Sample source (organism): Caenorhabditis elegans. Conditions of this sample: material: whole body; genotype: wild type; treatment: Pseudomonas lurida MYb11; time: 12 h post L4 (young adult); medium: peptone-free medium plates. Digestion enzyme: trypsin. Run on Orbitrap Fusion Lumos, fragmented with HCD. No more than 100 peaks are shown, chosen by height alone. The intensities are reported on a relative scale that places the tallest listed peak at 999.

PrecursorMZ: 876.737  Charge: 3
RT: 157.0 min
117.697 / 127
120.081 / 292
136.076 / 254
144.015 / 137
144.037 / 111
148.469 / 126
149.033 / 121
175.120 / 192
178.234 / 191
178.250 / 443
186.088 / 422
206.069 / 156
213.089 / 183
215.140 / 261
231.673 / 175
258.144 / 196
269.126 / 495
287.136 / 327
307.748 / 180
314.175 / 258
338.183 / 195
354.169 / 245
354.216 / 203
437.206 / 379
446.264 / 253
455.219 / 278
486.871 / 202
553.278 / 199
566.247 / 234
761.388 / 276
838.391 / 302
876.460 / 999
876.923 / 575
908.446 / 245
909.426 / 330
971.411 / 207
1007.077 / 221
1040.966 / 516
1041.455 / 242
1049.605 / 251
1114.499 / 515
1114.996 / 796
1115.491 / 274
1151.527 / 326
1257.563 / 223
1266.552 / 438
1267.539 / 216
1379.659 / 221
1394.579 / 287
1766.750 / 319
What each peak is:
175.12: y1 +R
338.18: y2 +Y
838.39: y6
909.43: y7 +A
1151.53: y9 +NQ
1266.55: y10 +D
1379.66: y11 +L
354.17: b3 +[Gln->pyro-Glu]-QEI
455.22: b4 +T
437.21: b4-H2O
566.25: b5-H2O
213.09: a2
120.08: imm F
136.08: imm Y
Likeliest peptide: [Gln->pyro-Glu]-QEITEQYLNFLDNQADTFHYR (prob. 90%)
Molecular formula: C118H166N30O39 | Monoisotopic mass: 2627.1928 Da | Share of listed intensity explained: 26% | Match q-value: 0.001 | Protein match: DNA replication licensing factor MCM3 (mcm-3, Q9XVR7) | Taxon: Caenorhabditis elegans | Neutral mass: 2627.189 Da